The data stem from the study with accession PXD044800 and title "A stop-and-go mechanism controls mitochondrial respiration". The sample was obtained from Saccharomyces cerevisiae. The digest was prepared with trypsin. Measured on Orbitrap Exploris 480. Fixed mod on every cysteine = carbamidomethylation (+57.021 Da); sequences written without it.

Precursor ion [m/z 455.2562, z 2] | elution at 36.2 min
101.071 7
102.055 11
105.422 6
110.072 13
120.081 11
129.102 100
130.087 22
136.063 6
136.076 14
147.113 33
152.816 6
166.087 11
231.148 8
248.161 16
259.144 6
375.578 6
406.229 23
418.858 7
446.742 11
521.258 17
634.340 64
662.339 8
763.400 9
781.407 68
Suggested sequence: KFIDSATK [near certain, 99%]
Molecular formula: C41H68N10O13 | Matched intensity: 79% | From protein: Acyl-coenzyme A oxidase (POX1, P13711) | Position in protein: 505-512 | Protein's organism: Saccharomyces cerevisiae | Observed mass: 908.498 Da
Ions assigned: y1 (147.113), y2 (248.161), y4 (406.229), y5 (521.258), y6 (634.340), y7 (781.407), b7 (763.400), y1-H2O (129.102), y1-NH3 (130.087), b2-NH3 (259.144), parent-NH3++ (446.742), imm. F (120.081)